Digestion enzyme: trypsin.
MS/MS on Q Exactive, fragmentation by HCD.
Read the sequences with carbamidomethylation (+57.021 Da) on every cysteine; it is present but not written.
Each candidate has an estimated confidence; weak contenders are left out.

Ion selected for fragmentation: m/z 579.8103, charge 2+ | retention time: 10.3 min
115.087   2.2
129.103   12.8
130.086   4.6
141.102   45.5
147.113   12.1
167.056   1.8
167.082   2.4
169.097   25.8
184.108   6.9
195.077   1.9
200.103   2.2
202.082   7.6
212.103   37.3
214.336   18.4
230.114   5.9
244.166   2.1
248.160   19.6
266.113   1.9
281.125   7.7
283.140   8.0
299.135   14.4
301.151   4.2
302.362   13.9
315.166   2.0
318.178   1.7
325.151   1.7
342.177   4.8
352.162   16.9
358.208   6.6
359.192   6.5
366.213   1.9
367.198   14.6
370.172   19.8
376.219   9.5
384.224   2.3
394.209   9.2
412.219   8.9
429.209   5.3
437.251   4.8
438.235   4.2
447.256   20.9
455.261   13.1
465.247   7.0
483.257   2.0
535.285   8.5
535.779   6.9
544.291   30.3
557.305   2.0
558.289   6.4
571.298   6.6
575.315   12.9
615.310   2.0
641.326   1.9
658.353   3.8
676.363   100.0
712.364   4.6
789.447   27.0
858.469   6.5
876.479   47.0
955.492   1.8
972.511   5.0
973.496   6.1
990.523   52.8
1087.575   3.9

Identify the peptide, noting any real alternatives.
APNSITQAQTK, 99%

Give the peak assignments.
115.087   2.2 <unknown>
129.103   12.8 <y1-H2O>
130.086   4.6 <y1-NH3>
141.102   45.5 <a2>
147.113   12.1 <y1>
167.056   1.8 <unknown>
167.082   2.4 <unknown>
169.097   25.8 <b2>
184.108   6.9 <int PN-CO>
195.077   1.9 <unknown>
200.103   2.2 <int QA>
202.082   7.6 <int NS>
212.103   37.3 <int PN>
214.336   18.4 <unknown>
230.114   5.9 <int TQ>
244.166   2.1 <unknown>
248.160   19.6 <y2>
266.113   1.9 <b3-NH3>
281.125   7.7 <int PNS-H2O>
283.140   8.0 <b3>
299.135   14.4 <int PNS>
301.151   4.2 <int TQA>
302.362   13.9 <unknown>
315.166   2.0 <int NSI>
318.178   1.7 <unknown>
325.151   1.7 <unknown>
342.177   4.8 <a4>
352.162   16.9 <b4-H2O>
358.208   6.6 <y3-H2O>
359.192   6.5 <y3-NH3>
366.213   1.9 <unknown>
367.198   14.6 <unknown>
370.172   19.8 <b4>
376.219   9.5 <y3>
384.224   2.3 <unknown>
394.209   9.2 <unknown>
412.219   8.9 <int PNSI>
429.209   5.3 <int TQAQ>
437.251   4.8 <unknown>
438.235   4.2 <unknown>
447.256   20.9 <y4>
455.261   13.1 <a5>
465.247   7.0 <b5-H2O>
483.257   2.0 <b5>
535.285   8.5 <y10-H2O^2+>
535.779   6.9 <y10-NH3^2+>
544.291   30.3 <y10^2+>
557.305   2.0 <y5-H2O>
558.289   6.4 <y5-NH3>
571.298   6.6 <p-NH3^2+>
575.315   12.9 <y5>
615.310   2.0 <unknown>
641.326   1.9 <int PNSITQ>
658.353   3.8 <y6-H2O>
676.363   100.0 <y6>
712.364   4.6 <b7>
789.447   27.0 <y7>
858.469   6.5 <y8-H2O>
876.479   47.0 <y8>
955.492   1.8 <unknown>
972.511   5.0 <y9-H2O>
973.496   6.1 <y9-NH3>
990.523   52.8 <y9>
1087.575   3.9 <y10>

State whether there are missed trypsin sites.
None.

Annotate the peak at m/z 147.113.
m/z 147.113 is labelled y1, which refers to the last residue (K), charge 1+.